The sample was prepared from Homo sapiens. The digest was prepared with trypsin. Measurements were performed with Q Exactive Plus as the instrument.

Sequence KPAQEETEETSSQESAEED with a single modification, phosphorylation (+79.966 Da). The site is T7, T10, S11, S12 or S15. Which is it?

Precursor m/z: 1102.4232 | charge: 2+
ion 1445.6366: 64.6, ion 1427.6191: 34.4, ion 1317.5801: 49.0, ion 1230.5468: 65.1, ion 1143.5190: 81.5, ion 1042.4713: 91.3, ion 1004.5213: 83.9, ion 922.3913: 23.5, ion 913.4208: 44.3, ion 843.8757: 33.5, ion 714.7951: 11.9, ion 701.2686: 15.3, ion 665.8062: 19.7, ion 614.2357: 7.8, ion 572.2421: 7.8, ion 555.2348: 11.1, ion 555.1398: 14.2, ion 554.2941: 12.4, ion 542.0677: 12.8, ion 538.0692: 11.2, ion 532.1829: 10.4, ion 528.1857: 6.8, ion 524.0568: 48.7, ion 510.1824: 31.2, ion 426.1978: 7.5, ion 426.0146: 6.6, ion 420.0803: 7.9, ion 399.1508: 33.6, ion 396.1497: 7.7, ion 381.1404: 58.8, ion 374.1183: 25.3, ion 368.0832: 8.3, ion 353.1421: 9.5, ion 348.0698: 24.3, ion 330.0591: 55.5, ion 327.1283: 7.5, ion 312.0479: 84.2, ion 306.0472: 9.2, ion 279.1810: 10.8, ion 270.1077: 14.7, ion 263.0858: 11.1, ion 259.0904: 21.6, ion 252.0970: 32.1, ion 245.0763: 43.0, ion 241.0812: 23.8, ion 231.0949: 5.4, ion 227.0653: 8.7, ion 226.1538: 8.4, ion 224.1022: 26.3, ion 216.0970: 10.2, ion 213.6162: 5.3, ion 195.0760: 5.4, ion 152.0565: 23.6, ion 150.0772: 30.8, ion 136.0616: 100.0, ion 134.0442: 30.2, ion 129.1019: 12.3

Compatible with b12 at 1317.5801 and b13 at 1445.6366: S15. Not compatible: S12. The ion evidence from b11 at 1230.5468, b12 at 1317.5801 and b13 at 1445.6366 matches a modified S15 and not a modification on S11. Ion(s) b10 at 1143.5190, b11 at 1230.5468 and b13 at 1445.6366: match for S15, no match for T10. With the modification at S15, the peptide reads KPAQEETEETSSQES(+79.97)AEED.

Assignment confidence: 0.99
Ions assigned:
134.04  y1
226.15  b2
245.08  y2-H2O
263.09  y2
279.18  b3-H2O
368.08  int(ES(+79.97)A)
374.12  y3-H2O
426.20  int(PAQE)
532.18  y5-H3PO4
554.29  b5
913.42  b8
922.39  b17-H3PO4^2
1042.47  b9
1143.52  b10
1230.55  b11
1317.58  b12
1427.62  b13-H2O
1445.64  b13